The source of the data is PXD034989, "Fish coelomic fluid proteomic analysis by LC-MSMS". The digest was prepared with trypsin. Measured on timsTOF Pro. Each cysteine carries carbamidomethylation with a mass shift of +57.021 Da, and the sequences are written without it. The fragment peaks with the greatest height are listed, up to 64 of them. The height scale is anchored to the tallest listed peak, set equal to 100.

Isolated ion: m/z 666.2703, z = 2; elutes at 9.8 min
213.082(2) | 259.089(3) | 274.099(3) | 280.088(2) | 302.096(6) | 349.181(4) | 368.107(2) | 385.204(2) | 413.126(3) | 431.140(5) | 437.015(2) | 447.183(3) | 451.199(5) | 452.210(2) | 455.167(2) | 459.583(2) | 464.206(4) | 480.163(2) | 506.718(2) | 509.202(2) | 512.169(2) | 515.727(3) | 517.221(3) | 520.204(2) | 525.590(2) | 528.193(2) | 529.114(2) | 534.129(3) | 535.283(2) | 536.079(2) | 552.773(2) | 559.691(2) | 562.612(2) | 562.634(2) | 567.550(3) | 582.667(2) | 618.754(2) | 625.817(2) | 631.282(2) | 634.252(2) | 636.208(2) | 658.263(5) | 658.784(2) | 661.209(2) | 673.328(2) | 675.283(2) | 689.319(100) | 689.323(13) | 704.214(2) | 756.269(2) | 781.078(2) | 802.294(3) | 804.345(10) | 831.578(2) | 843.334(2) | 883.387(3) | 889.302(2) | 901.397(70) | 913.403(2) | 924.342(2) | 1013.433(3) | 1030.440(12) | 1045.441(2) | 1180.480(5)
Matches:
- DGEEPDPQDSSR [99%]
Mods: none | Formula: C51H78N16O26 | Calculated mass: 1330.5273 Da | Error: -1.0 ppm | Intensity explained: 43% | Backbone bonds with an ion: 6 of 11 | Measured neutral mass: 1330.526 Da
Ion assignments:
213.082(2) ? | 259.089(3) int. EE | 274.099(3) a3 | 280.088(2) ? | 302.096(6) b3 | 349.181(4) y3 | 368.107(2) ? | 385.204(2) ? | 413.126(3) b4-18 | 431.140(5) b4 | 437.015(2) ? | 447.183(3) y4-17 | 451.199(5) y8^2 | 452.210(2) ? | 455.167(2) ? | 459.583(2) ? | 464.206(4) y4 | 480.163(2) ? | 506.718(2) y9-18^2 | 509.202(2) ? | 512.169(2) ? | 515.727(3) y9^2 | 517.221(3) ? | 520.204(2) ? | 525.590(2) ? | 528.193(2) b5 | 529.114(2) ? | 534.129(3) ? | 535.283(2) ? | 536.079(2) ? | 552.773(2) ? | 559.691(2) ? | 562.612(2) ? | 562.634(2) ? | 567.550(3) ? | 582.667(2) ? | 618.754(2) ? | 625.817(2) ? | 631.282(2) ? | 634.252(2) ? | 636.208(2) ? | 658.263(5) ? | 658.784(2) ? | 661.209(2) ? | 673.328(2) ? | 675.283(2) ? | 689.319(100) ? | 689.323(13) y6 | 704.214(2) ? | 756.269(2) ? | 781.078(2) ? | 802.294(3) ? | 804.345(10) y7 | 831.578(2) ? | 843.334(2) ? | 883.387(3) y8-18 | 889.302(2) ? | 901.397(70) y8 | 913.403(2) ? | 924.342(2) ? | 1013.433(3) y9-17 | 1030.440(12) y9 | 1045.441(2) ? | 1180.480(5) ?